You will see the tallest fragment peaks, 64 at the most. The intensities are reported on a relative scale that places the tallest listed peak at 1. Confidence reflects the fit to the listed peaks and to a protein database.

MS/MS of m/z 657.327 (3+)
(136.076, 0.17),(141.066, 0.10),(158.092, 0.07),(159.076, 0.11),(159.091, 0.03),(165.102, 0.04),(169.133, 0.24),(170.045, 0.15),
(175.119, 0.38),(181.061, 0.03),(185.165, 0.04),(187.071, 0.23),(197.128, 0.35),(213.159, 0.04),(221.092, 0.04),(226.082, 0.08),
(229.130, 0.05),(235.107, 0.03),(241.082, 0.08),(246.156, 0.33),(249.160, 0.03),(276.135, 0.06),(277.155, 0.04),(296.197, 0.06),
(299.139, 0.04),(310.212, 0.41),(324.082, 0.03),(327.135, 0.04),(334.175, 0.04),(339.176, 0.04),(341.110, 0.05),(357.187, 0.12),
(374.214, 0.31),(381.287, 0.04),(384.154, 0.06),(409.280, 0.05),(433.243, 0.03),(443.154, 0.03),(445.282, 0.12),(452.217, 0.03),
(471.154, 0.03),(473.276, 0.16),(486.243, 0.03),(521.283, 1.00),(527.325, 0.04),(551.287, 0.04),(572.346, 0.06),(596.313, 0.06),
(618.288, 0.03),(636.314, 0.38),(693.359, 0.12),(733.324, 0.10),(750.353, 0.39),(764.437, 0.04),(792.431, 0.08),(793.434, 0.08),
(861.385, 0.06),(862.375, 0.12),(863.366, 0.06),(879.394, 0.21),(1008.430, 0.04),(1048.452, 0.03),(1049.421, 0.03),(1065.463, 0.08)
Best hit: VPVLYYGLGEENDFQAR
Conf.: 99%
Intensity explained: 83% | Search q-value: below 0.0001 | Measured neutral mass: 1968.959 Da
Marked peaks:
175.119: y_1+
246.156: y_2+
374.214: y_3+
521.283: y_4+
636.314: y_5+
750.353: y_6+
879.394: y_7+
1008.430: y_8+
1065.463: y_9+
618.288: y_11++
197.128: b_2+
296.197: b_3+
409.280: b_4+
572.346: b_5+
792.431: b_7+
158.092: y_1-NH3+
229.130: y_2-NH3+
357.187: y_3-NH3+
733.324: y_6-NH3+
861.385: y_7-H2O+
862.375: y_7-NH3+
169.133: a_2+
381.287: a_4+
764.437: a_7+
159.076: GE-CO internal
185.165: VL-CO internal
187.071: GE internal
213.159: VL internal
221.092: YG internal
249.160: LY-CO internal
276.135: FQ internal
277.155: LY internal
299.139: YY-CO internal
310.212: PVL internal
327.135: YY internal
334.175: YGL internal
384.154: YYG internal
473.276: PVLY internal
693.359: PVLYYG internal
136.076: immonium Y

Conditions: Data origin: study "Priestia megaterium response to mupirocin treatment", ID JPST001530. Taxonomy: Priestia megaterium NBRC 15308 = ATCC 14581. Conditions of this sample: strain: NBRC 15308 (ATCC 14581). The protein sample was treated with trypsin for digestion. Instrument for these spectra: Q Exactive.